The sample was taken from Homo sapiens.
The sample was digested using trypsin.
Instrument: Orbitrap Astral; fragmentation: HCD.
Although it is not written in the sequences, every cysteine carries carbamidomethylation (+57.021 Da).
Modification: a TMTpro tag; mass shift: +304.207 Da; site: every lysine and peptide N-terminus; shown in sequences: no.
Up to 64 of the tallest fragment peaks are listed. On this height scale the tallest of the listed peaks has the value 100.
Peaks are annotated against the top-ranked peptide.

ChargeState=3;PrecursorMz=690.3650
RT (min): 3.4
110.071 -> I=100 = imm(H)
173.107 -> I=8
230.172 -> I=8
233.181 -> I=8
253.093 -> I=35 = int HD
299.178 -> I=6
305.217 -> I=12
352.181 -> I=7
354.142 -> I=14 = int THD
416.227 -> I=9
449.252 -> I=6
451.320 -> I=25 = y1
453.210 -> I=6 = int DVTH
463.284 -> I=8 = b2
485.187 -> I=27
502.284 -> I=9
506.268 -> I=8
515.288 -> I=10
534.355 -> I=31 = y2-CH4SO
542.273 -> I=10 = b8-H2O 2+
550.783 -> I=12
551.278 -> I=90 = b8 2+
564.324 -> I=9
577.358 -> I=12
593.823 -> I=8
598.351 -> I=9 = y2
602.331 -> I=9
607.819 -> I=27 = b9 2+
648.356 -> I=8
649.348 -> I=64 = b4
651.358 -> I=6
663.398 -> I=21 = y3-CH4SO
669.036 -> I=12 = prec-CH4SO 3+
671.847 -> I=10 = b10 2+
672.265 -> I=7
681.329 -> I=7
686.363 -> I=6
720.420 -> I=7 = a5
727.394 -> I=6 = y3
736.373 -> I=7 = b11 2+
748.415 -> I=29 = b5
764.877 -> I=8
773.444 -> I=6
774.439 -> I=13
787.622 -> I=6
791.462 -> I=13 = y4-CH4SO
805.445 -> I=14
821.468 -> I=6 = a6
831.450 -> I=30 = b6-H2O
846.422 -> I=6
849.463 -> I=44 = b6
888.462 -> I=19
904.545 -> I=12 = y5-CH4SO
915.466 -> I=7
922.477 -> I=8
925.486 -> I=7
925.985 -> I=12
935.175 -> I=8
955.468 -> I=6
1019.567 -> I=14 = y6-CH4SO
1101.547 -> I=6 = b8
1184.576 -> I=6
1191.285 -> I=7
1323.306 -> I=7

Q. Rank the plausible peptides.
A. GTADVTHDLQEM[Oxidation]K
Confidence: firm

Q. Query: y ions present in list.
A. y1, y2 and y3.